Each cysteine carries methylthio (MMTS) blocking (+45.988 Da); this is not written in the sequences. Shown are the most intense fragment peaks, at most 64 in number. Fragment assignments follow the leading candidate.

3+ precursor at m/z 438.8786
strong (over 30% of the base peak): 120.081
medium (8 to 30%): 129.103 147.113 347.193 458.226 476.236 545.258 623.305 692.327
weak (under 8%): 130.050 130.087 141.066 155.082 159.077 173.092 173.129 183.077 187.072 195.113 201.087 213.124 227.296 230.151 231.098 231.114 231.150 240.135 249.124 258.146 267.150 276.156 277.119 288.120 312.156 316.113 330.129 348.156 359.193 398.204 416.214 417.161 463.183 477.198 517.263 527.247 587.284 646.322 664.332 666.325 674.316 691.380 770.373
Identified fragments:
y1 +K 147.113
y2 +E 276.156
y3 +A 347.193
y4 +E 476.236
y5 +F 623.305
y5²⁺ 312.156
y6 +F 770.373
b2 +KT 230.151
b3 +E 359.193
b4 +G 416.214
b5 +E 545.258
b6 +F 692.327
y1-H2O 129.103
y1-NH3 130.087
y2-H2O 258.146
y4-H2O 458.226
b2-NH3 213.124
b4-H2O 398.204
b5-H2O 527.247
b6-H2O 674.316
a5 517.263
a6 664.332
internal EG-CO 159.077
internal EA-CO 173.092
internal EA-H2O 183.077
internal EG 187.072
internal EA 201.087
internal TE 231.098
internal EF-CO 249.124
internal EF 277.119
internal TEG 288.120
internal EGE 316.113
internal EAE 330.129
internal FEA 348.156
internal TEGE 417.161
internal EGEF 463.183
internal FEAE 477.198
imm F 120.081
Likeliest peptide: KTEGEFFEAEK (0.99)
Mods: none | Precursor error: +0.0 ppm | Share of listed intensity explained: 92% | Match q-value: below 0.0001 | Residues the ladder does not order: K1-T2

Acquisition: The sample was sourced from Arabidopsis thaliana. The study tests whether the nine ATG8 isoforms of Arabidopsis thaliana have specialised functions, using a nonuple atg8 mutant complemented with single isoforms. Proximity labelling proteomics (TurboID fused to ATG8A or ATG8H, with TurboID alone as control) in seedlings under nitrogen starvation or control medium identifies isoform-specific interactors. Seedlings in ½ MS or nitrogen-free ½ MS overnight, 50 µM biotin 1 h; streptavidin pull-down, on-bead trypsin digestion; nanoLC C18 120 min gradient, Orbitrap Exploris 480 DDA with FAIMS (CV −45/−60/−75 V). Experimental condition: strain: Col-0; material: seedlings, 7-day-old; extract: streptavidin pull-down of biotinylated proteins, on-bead trypsin digest. Peptides were produced with trypsin as the protease. Instrument and fragmentation method: Orbitrap Exploris 480, HCD.